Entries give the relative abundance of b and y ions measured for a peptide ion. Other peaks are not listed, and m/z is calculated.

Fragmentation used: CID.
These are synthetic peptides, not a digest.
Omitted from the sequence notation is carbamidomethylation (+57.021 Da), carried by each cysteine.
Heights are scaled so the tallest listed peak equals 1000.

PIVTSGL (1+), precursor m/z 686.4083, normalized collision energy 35
```
- 211.1441  320 <b2>
- 276.1554  160 <y3>
- 310.2125  730 <b3>
- 377.2031  470 <y4>
- 411.2602  890 <b4>
- 476.2715  1000 <y5>
- 498.2922  850 <b5>
- 555.3137  640 <b6>
- 589.3555  90 <y6>
```

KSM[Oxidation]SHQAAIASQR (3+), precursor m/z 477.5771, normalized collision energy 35
```
- 175.1190  64 <y1>
- 216.1343  106 <b2>
- 225.6045  11 <b4++>
- 231.1270  21 <y4++>
- 287.6690  43 <y5++>
- 294.1339  53 <b5++>
- 303.1775  74 <y2>
- 323.1876  21 <y6++>
- 358.7061  426 <y7++>
- 363.1697  32 <b3>
- 390.2096  234 <y3>
- 393.6818  564 <b7++>
- 422.7354  128 <y8++>
- 429.2003  1000 <b8++>
- 450.2017  160 <b4>
- 461.2467  724 <y4>
- 485.7424  53 <b9++>
- 491.2649  32 <y9++>
- 521.2609  170 <b10++>
- 534.7809  53 <y10++>
- 564.7770  64 <b11++>
- 574.3307  564 <y5>
- 587.2606  277 <b5>
- 608.2986  734 <y11++>
- 645.3679  436 <y6>
- 651.8146  489 <y12++>
- 715.3192  32 <b6>
- 716.4050  255 <y7>
- 786.3563  11 <b7>
- 844.4636  32 <y8>
- 857.3934  32 <b8>
```

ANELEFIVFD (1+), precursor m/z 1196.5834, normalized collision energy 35
```
- 557.2566  20 <b5>
- 640.3341  50 <y5>
- 704.3250  80 <b6>
- 769.3767  20 <y6>
- 817.4091  460 <b7>
- 882.4608  20 <y7>
- 916.4775  1000 <b8>
- 1063.5459  1000 <b9>
```

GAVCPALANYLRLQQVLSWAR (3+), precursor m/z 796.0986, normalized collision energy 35
```
- 388.1649  40 <b4>
- 432.2354  10 <y3>
- 519.2674  30 <y4>
- 628.8647  30 <y10++>
- 632.3515  30 <y5>
- 643.8373  10 <b12++>
- 669.3389  20 <b7>
- 685.4068  20 <y11++>
- 700.3794  10 <b13++>
- 731.4199  20 <y6>
- 740.3760  20 <b8>
- 764.4086  50 <b14++>
- 766.9384  20 <y12++>
- 823.9599  60 <y13++>
- 828.4379  20 <b15++>
- 859.4785  140 <y7>
- 877.9722  40 <b16++>
- 916.0205  40 <y15++>
- 934.5142  50 <b17++>
- 978.0302  40 <b18++>
- 1000.0654  1000 <y17++>
- 1071.0698  20 <b19++>
- 1080.0808  240 <y18++>
- 1129.6150  20 <y19++>
- 1130.5663  20 <b11>
```

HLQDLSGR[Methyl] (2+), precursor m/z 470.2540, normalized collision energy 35
```
- 189.1346  90 <y1>
- 223.6397  30 <y4++>
- 246.1561  30 <y2>
- 247.6215  20 <b4++>
- 251.1503  710 <b2>
- 304.1635  40 <b5++>
- 333.1881  80 <y3>
- 345.1825  20 <y6++>
- 347.6796  20 <b6++>
- 376.1903  30 <b7++>
- 379.2088  40 <b3>
- 401.7245  40 <y7++>
- 446.2722  330 <y4>
- 494.2358  200 <b4>
- 561.2991  270 <y5>
- 607.3198  50 <b5>
- 689.3577  1000 <y6>
- 694.3519  40 <b6>
- 751.3734  50 <b7>
- 802.4418  310 <y7>
```

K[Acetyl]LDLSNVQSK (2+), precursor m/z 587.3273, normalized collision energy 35
```
- 234.1448  60 <y2>
- 284.1969  210 <b2>
- 362.2034  90 <y3>
- 399.2238  270 <b3>
- 461.2718  60 <y4>
- 512.3079  120 <b4>
- 575.3148  110 <y5>
- 599.3399  20 <b5>
- 662.3468  380 <y6>
- 713.3828  20 <b6>
- 775.4308  230 <y7>
- 812.4512  90 <b7>
- 890.4578  1000 <y8>
- 940.5098  70 <b8>
- 1003.5419  50 <y9>
- 1027.5419  20 <b9>
```

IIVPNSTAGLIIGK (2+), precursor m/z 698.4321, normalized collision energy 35
```
- 227.1754  180 <b2>
- 317.2183  30 <y3>
- 326.2438  160 <b3>
- 430.3024  30 <y4>
- 535.8138  780 <y11++>
- 585.3481  510 <y12++>
- 600.4079  20 <y6>
- 671.4450  20 <y7>
- 772.4927  20 <y8>
- 859.5247  30 <y9>
- 966.5618  30 <b10>
- 973.5677  20 <y10>
- 1070.6205  1000 <y11>
- 1079.6459  30 <b11>
- 1169.6888  160 <y12>
- 1192.7300  30 <b12>
```

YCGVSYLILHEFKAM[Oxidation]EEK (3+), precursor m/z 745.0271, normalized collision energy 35
```
- 276.1554  10 <y2>
- 324.1013  70 <b2>
- 381.1227  30 <b3>
- 480.1911  20 <b4>
- 567.2231  10 <b5>
- 582.7713  20 <y9++>
- 623.2705  20 <y5>
- 639.3134  30 <y10++>
- 668.3237  10 <b11++>
- 695.8554  30 <y11++>
- 730.2865  60 <b6>
- 833.9291  70 <y13++>
- 841.4240  10 <b14++>
- 877.4451  330 <y14++>
- 898.4339  30 <y7>
- 914.9417  10 <b15++>
- 926.9793  80 <y15++>
- 955.4901  1000 <y16++>
- 956.4546  70 <b8>
- 979.4630  50 <b16++>
- 1027.4764  10 <y8>
- 1035.5054  60 <y17++>
- 1043.9843  20 <b17++>
- 1164.5354  20 <y9>
```

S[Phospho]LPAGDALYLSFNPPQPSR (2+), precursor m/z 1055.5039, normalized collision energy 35
```
- 359.2037  90 <y3>
- 449.1796  10 <b4>
- 487.2623  20 <y4>
- 584.3151  50 <y5>
- 621.2280  10 <b6>
- 681.3679  1000 <y6>
- 709.8750  10 <y12++>
- 745.3936  30 <y13++>
- 795.4108  210 <y7>
- 802.9070  20 <y14++>
- 805.3492  10 <b8>
- 831.4177  20 <y15++>
- 866.9363  30 <y16++>
- 915.4626  400 <y17++>
- 942.4792  150 <y8>
- 968.4125  40 <b9>
- 972.0047  30 <y18++>
- 1029.5112  260 <y9>
- 1081.4966  20 <b10>
- 1142.5953  190 <y10>
- 1305.6586  170 <y11>
- 1315.5970  20 <b12>
- 1418.7427  50 <y12>
- 1429.6399  180 <b13>
- 1489.7798  50 <y13>
- 1526.6927  10 <b14>
- 1604.8068  20 <y14>
- 1661.8282  20 <y15>
- 1751.8041  40 <b16>
```

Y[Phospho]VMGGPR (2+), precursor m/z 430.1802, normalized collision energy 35
```
- 175.1190  40 <y1>
- 259.1312  10 <y5++>
- 272.1717  70 <y2>
- 308.6654  20 <y6++>
- 329.1932  170 <y3>
- 343.1053  620 <b2>
- 386.2146  910 <y4>
- 474.1458  350 <b3>
- 517.2551  1000 <y5>
- 531.1673  110 <b4>
- 588.1888  310 <b5>
- 616.3235  50 <y6>
- 685.2415  20 <b6>
```